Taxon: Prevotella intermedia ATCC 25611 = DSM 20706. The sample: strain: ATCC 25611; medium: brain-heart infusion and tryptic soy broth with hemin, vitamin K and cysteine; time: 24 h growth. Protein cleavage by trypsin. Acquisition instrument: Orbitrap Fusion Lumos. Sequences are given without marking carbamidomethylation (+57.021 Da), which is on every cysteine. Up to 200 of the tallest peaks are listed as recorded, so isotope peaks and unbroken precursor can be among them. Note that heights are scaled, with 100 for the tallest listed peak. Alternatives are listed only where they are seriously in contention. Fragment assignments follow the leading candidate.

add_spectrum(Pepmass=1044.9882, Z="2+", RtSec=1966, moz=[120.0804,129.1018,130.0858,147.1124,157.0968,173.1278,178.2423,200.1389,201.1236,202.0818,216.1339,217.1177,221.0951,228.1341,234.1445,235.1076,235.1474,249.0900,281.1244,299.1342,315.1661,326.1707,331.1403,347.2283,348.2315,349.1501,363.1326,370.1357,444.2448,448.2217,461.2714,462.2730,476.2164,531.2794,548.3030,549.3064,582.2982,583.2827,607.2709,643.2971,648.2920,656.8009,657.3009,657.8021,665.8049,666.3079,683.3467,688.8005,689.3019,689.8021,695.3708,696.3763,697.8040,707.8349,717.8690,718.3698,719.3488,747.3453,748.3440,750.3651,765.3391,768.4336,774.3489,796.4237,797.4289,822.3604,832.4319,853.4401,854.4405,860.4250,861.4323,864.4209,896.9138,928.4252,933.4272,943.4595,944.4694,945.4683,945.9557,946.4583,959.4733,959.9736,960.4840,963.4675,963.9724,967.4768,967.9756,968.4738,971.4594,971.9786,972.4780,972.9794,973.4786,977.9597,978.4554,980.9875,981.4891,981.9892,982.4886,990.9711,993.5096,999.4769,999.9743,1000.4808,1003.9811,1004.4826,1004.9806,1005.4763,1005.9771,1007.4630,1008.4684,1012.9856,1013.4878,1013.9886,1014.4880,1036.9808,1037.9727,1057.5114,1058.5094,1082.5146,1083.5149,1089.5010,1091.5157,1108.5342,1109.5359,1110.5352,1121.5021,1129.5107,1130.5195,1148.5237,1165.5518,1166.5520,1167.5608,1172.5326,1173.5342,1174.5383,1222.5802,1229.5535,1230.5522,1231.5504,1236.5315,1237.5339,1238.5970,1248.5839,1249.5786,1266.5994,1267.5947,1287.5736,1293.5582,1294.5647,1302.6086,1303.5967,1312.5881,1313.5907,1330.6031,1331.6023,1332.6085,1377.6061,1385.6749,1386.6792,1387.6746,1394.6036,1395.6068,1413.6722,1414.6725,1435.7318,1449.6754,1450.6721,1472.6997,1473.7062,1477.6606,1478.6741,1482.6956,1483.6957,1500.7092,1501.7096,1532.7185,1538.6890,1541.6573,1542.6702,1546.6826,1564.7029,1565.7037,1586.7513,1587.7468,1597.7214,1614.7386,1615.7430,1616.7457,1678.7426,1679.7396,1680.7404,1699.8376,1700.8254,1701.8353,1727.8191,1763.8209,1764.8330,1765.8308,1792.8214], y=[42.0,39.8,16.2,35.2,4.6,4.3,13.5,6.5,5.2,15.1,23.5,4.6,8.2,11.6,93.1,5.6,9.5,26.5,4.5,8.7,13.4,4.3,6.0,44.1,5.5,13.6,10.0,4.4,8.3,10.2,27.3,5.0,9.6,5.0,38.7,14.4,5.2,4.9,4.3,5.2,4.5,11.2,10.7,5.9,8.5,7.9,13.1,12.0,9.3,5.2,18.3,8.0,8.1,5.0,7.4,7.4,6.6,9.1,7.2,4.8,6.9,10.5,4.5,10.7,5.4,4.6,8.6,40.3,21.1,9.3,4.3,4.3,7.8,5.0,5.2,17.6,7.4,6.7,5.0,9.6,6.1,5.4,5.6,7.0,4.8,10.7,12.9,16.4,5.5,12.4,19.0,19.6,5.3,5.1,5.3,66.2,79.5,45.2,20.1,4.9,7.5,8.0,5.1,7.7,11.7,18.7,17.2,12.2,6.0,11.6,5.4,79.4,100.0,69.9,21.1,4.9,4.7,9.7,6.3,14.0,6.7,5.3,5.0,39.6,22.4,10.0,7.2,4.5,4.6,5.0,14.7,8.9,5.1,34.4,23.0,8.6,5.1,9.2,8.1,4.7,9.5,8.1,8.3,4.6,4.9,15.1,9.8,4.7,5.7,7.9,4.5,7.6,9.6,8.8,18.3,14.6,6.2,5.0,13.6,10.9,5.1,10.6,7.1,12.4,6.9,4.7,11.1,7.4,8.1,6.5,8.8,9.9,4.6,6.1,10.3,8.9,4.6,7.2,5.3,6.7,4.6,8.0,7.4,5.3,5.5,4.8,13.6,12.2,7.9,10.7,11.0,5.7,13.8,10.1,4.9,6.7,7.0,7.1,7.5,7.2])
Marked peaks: y1+ +K (147.1124), y2+ +S (234.1445), y3+ +L (347.2283), y4+ +N (461.2714), y5+ +S (548.3030), y6+ +F (695.3708), y7+ +T (796.4237), y8+ +G (853.4401), y10+ +ND (1082.5146), y11+ +M(+15.99) (1229.5535), b2+ +M(+15.99)T (249.0900), b3+ +N (363.1326), b4+ +I (476.2164), b6+ +DR (747.3453), b7+ +L (860.4250), b8+ +M(+15.99) (1007.4630), b9+ +N (1121.5021), b10+ +D (1236.5315), b11+ +G (1293.5582), b12+ +T (1394.6036), b12++ (697.8040), b13+ +F (1541.6573), b16++ +SNL (928.4252), y1-H2O+ (129.1018), y1-NH3+ (130.0858), y2-H2O+ (216.1339), y2-NH3+ (217.1177), y4-NH3+ (444.2448), y5-NH3+ (531.2794), y11-CH4SO+ (1165.5518), b3-CH4SO+ (299.1342), b6-CH4SO+ (683.3467), b8-CH4SO+ (943.4595), b9-CH4SO+ (1057.5114), b10-CH4SO+ (1172.5326), b12-CH4SO+ (1330.6031), b12-H2O++ (688.8005), b14-CH4SO+ (1564.7029), b15-CH4SO+ (1678.7426), a2+ (221.0951), a4+ (448.2217), a6+ (719.3488), a7+ (832.4319), prec-CH4SO++ (1012.9856), int SNL (315.1661), int FSN-H2O (331.1403), int FSN (349.1501), immonium F (120.0804), y2+ iso1 (235.1474), y3+ iso1 (348.2315), y4+ iso1 (462.2730), y5+ iso1 (549.3064), b12-H2O++ iso1 (689.3019), b12-H2O++ iso2 (689.8021), y6+ iso1 (696.3763), b6+ iso1 (748.3440), y7+ iso1 (797.4289), y8+ iso1 (854.4405), b7+ iso1 (861.4323), b8-CH4SO+ iso1 (944.4694), b8-CH4SO+ iso2 (945.4683), b8+ iso1 (1008.4684), prec-CH4SO++ iso1 (1013.4878), prec-CH4SO++ iso2 (1013.9886), prec-CH4SO++ iso3 (1014.4880), b9-CH4SO+ iso1 (1058.5094), y10+ iso1 (1083.5149), y11-CH4SO+ iso1 (1166.5520), y11-CH4SO+ iso2 (1167.5608), b10-CH4SO+ iso1 (1173.5342), b10-CH4SO+ iso2 (1174.5383), y11+ iso1 (1230.5522), y11+ iso2 (1231.5504), b10+ iso1 (1237.5339), b11+ iso1 (1294.5647), b12-CH4SO+ iso1 (1331.6023), b12-CH4SO+ iso2 (1332.6085), b12+ iso1 (1395.6068), b13+ iso1 (1542.6702), b14-CH4SO+ iso1 (1565.7037), b15-CH4SO+ iso1 (1679.7396), b15-CH4SO+ iso2 (1680.7404)
Call: M(+15.99)TNIDRLM(+15.99)NDGTFSNLSK
Estimated probability: 99%
Not ruled out: none found
Mods: oxidation on M1 and oxidation on M8 | Calculated mass: 2087.9616 Da | Error: +0.1 ppm | Share of listed intensity explained: 54% | Taxon: Prevotella intermedia | Precursor neutral mass: 2087.962 Da | Order not fixed by the main ion series: M1-T2, D5-R6